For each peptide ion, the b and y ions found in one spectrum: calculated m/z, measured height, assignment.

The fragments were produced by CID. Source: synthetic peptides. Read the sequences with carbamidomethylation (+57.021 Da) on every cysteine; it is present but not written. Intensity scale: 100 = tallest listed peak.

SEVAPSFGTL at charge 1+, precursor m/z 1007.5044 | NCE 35
571.272 3 b6
621.324 100 y6
692.361 19 y7
718.341 6 b7
775.362 5 b8
791.430 2 y8
876.410 23 b9

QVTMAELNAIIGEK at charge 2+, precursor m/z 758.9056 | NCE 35
228.134 6 b2
276.155 1 y2
329.182 9 b3
333.177 40 y3
446.261 51 y4
460.222 4 b4
529.298 2 y10++
531.260 10 b5
559.345 24 y5
594.818 10 y11++
630.382 32 y6
645.342 16 y12++
660.302 14 b6
694.876 3 y13++
744.425 69 y7
773.386 8 b7
857.509 86 y8
887.429 6 b8
958.466 8 b9
986.552 100 y9
1057.589 83 y10
1071.550 17 b10
1184.634 24 b11
1188.629 27 y11
1241.656 2 b12
1289.677 89 y12
1370.698 7 b13
1388.745 1 y13

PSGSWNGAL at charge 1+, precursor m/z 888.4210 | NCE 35
329.146 5 b4
374.203 4 y4
515.225 30 b5
560.283 17 y5
629.268 66 b6
647.315 3 y6
686.289 49 b7
704.336 27 y7
757.326 100 b8
791.368 6 y8

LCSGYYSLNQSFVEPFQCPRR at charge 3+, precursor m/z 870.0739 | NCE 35
274.122 3 b2
480.745 4 y7++
545.267 4 y8++
581.239 2 b5
594.801 2 y9++
668.335 1 y10++
711.851 3 y11++
744.302 2 b6
775.880 2 y12++
832.902 13 y13++
889.444 6 y14++
932.960 24 y15++
1014.491 41 y16++
1096.023 9 y17++
1124.534 18 y18++
1168.050 100 y19++
1248.065 3 y20++

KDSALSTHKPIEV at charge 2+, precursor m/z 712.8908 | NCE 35
244.129 5 b2
247.129 2 y2
331.161 1 b3
360.213 2 y3
402.198 2 b4
455.753 3 y8++
457.266 30 y4
484.762 3 b9++
512.295 1 y9++
515.282 11 b5
533.288 5 b10++
547.814 3 y10++
585.361 17 y5
589.830 46 b11++
591.330 17 y11++
602.314 7 b6
648.843 36 y12++
654.351 100 b12++
703.362 34 b7
722.420 4 y6
823.467 10 y7
840.421 24 b8
910.499 19 y8
968.516 69 b9
1023.583 7 y9
1065.569 2 b10
1094.620 3 y10
1178.653 4 b11
1181.652 9 y11
1296.679 4 y12

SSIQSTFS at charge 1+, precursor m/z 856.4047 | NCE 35
288.155 2 b3
416.214 14 b4
441.198 6 y4
503.246 8 b5
569.257 26 y5
604.294 22 b6
682.341 9 y6
751.362 100 b7
769.373 4 y7

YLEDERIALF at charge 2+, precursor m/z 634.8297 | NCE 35
277.155 21 b2
279.170 29 y2
350.207 3 y3
406.197 8 b3
460.230 4 b7++
463.292 6 y4
495.748 46 b8++
496.756 10 y8++
521.224 9 b4
552.290 100 b9++
553.298 26 y9++
619.393 9 y5
650.267 2 b5
748.435 11 y6
806.368 15 b6
863.462 23 y7
919.452 21 b7
990.489 89 b8
992.505 71 y8
1103.573 41 b9
1105.589 3 y9

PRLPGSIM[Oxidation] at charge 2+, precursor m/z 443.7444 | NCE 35
166.053 83 y1
254.161 7 b2
279.137 47 y2
361.221 5 b7++
366.169 1 y3
367.245 19 b3
423.191 4 y4
464.298 1 b4
520.244 18 y5
521.319 6 b5
608.352 19 b6
633.328 5 y6
721.436 100 b7

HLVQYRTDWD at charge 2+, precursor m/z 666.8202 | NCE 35
251.150 34 b2
320.124 3 y2
350.219 6 b3
399.224 1 b6++
435.151 1 y3
449.748 2 b7++
478.277 6 b4
492.215 1 y7++
507.262 46 b8++
536.199 5 y4
541.749 4 y8++
598.291 14 y9++
600.301 26 b9++
641.341 4 b5
692.300 8 y5
797.442 5 b6
855.363 16 y6
898.489 2 b7
983.422 32 y7
1013.516 12 b8
1082.490 100 y8
1195.574 16 y9

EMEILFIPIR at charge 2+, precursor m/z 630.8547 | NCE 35
261.090 3 b2
385.256 100 y3
390.133 9 b3
498.340 61 y4
500.813 2 y8++
503.217 16 b4
566.333 1 y9++
616.301 33 b5
645.408 84 y5
758.492 49 y6
763.370 24 b6
871.576 12 y7
876.454 34 b7
1000.619 9 y8
1086.590 2 b9